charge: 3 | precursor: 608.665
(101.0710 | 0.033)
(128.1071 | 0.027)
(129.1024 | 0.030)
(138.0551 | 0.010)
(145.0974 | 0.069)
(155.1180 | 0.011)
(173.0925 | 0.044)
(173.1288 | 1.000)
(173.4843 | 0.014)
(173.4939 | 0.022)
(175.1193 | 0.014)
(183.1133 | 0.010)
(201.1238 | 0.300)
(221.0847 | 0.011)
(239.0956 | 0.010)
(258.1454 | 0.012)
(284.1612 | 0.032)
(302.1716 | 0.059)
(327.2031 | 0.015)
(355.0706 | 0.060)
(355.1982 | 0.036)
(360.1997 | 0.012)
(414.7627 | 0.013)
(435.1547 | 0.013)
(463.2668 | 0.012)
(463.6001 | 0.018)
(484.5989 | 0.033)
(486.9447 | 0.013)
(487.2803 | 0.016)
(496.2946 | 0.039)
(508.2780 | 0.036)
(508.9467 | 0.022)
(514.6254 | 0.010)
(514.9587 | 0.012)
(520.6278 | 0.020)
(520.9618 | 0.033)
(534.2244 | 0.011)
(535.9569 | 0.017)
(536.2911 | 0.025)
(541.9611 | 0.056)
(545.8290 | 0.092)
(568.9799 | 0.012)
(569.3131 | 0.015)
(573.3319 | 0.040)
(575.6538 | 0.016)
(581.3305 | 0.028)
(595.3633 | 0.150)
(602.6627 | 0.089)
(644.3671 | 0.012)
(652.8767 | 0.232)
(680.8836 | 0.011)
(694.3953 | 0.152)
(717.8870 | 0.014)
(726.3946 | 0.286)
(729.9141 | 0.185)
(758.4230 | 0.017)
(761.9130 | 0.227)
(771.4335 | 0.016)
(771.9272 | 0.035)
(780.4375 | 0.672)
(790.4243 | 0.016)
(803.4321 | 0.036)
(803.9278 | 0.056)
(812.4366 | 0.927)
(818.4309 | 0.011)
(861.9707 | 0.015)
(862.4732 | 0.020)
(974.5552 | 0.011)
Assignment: TVTAM[Oxidation]DVVYALKRQGR, 99%
Modified residues: oxidation on M5
Molecular formula: C78H134N24O24S
Theoretical neutral mass: 1822.9724 Da
Matched intensity: 88%
Organism: Homo sapiens
Measured neutral mass: 1822.973 Da
Matched peaks: immonium Q (101.07), int TA-CO (145.10), int TA (173.09), a2 (173.13), y1 (175.12), b2-H2O (183.11), b2 (201.12), b3-H2O (284.16), b3 (302.17), b4-H2O (355.20), y3 (360.20), y7(2+) (414.76), int TAM[Oxidation]D (435.15), y8(2+) (496.29), y13(3+) (508.28), y14(3+) (541.96), y9(2+) (545.83), y10(2+) (595.36), prec-H2O(3+) (602.66), y11-NH3(2+) (644.37), y11(2+) (652.88), y12-CH4SO(2+) (694.40), y12-NH3(2+) (717.89), y12(2+) (726.39), y13-CH4SO(2+) (729.91), y13(2+) (761.91), y14-CH4SO(2+) (780.44), y14-H2O(2+) (803.43), y14-NH3(2+) (803.93), y14(2+) (812.44), y15(2+) (861.97), y15(2+) iso1 (862.47), y8-NH3 (974.56)

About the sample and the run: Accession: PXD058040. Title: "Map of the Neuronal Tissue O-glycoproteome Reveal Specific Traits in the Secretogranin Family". In terms of species, the sample is from Homo sapiens. Enzyme used for proteolysis: trypsin. Acquisition details: instrument Orbitrap Fusion, fragmentation HCD.